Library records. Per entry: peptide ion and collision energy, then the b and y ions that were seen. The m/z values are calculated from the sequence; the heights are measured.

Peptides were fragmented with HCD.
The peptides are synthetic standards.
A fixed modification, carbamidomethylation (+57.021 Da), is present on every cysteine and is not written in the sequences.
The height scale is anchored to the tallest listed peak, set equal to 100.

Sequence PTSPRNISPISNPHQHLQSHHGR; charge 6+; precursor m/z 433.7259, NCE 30
1) 175.119	20 y1
2) 185.103	11 y3++
3) 199.108	16 b2
4) 232.140	24 y2
5) 253.633	5 y4++
6) 286.140	4 b3
7) 297.149	5 y5++
8) 327.172	34 b6++
9) 369.199	34 y3
10) 383.193	5 b4
11) 383.714	43 b7++
12) 412.875	39 y10+++
13) 417.720	12 y7++
14) 427.230	100 b8++
15) 445.226	68 y11+++
16) 475.756	16 b9++
17) 483.240	9 y12+++
18) 486.250	30 y8++
19) 506.258	14 y4
20) 512.251	21 y13+++
21) 550.279	15 y9++
22) 582.296	10 y15+++
23) 593.290	39 y5
24) 618.808	23 y10++
25) 653.337	11 b6
26) 667.335	47 y11++
27) 681.362	6 b13++
28) 721.349	21 y6
29) 766.421	14 b7
30) 767.872	13 y13++
31) 824.414	5 y14++
32) 834.433	17 y7
33) 853.453	20 b8
34) 971.492	17 y8

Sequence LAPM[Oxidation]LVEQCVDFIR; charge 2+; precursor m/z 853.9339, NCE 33
1) 175.119	23 y1
2) 185.128	5 b2
3) 282.181	3 b3
4) 288.203	8 y2
5) 435.271	36 y3
6) 533.753	1 y8++
7) 542.301	4 b5
8) 550.298	18 y4
9) 583.287	1 y9++
10) 639.829	2 y10++
11) 641.369	3 b6
12) 649.367	11 y5
13) 713.347	3 y11++
14) 761.873	99 y12++
15) 770.412	1 b7
16) 797.392	2 y13++
17) 809.397	30 y6
18) 937.456	38 y7
19) 1066.499	100 y8
20) 1165.567	70 y9
21) 1278.651	57 y10
22) 1425.687	5 y11
23) 1522.739	3 y12

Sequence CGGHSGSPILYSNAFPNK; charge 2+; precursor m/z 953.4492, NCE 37
1) 147.113	8 y1
2) 218.059	1 b2
3) 261.156	28 y2
4) 275.081	4 b3
5) 358.208	100 y3
6) 412.140	22 b4
7) 427.185	6 b9++
8) 483.727	9 b10++
9) 499.172	15 b5
10) 505.277	19 y4
11) 556.193	9 b6
12) 565.258	2 b11++
13) 576.314	4 y5
14) 643.225	32 b7
15) 690.357	4 y6
16) 701.314	6 b14++
17) 740.278	2 b8
18) 777.389	8 y7
19) 853.362	27 b9
20) 940.452	6 y8
21) 966.446	24 b10
22) 1053.536	2 y9
23) 1129.510	9 b11
24) 1263.673	7 y11
25) 1330.584	4 b13
26) 1401.622	7 b14
27) 1407.727	2 y13
28) 1494.759	4 y14
29) 1548.690	2 b15